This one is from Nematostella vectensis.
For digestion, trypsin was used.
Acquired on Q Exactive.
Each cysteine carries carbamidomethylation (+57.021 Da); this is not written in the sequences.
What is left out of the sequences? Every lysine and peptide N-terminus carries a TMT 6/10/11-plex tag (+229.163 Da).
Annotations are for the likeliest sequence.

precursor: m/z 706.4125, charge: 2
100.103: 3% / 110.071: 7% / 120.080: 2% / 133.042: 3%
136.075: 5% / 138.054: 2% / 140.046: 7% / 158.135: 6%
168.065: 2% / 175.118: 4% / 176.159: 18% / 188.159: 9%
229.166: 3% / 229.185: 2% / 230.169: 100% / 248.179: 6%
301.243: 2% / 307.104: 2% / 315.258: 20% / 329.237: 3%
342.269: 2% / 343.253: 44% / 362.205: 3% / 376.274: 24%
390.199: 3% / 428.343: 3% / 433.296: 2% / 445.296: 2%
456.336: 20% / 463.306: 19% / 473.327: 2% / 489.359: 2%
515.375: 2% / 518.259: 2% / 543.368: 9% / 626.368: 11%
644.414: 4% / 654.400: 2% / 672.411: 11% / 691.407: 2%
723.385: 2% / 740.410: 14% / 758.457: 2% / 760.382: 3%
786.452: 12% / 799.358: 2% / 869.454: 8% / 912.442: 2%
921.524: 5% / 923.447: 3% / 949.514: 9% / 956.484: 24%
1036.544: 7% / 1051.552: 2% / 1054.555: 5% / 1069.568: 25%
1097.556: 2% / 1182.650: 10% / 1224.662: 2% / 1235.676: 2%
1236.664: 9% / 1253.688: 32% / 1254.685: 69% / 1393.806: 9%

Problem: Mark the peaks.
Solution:
136.075 Y immonium
230.169 tag ion
315.258 a1
343.253 b1
376.274 y1
428.343 a2
445.296 y2-18
456.336 b2
463.306 y2
515.375 a3
543.368 b3
626.368 y3
644.414 a4
654.400 b4-18
672.411 b4
723.385 y4-17
740.410 y4
758.457 a5
786.452 b5
869.454 y5
921.524 a6
949.514 b6
956.484 y6
1036.544 b7
1051.552 y7-18
1069.568 y7

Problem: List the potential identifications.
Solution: LLSENYSK
Probability correct: 0.99
Competing matches: none found

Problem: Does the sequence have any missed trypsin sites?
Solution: Missed cleavages: none.

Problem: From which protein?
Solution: 15-hydroxyprostaglandin dehydrogenase [NAD(+)] (NEMVEDRAFT_v1g230205, A7SGX6), residues 48 to 55.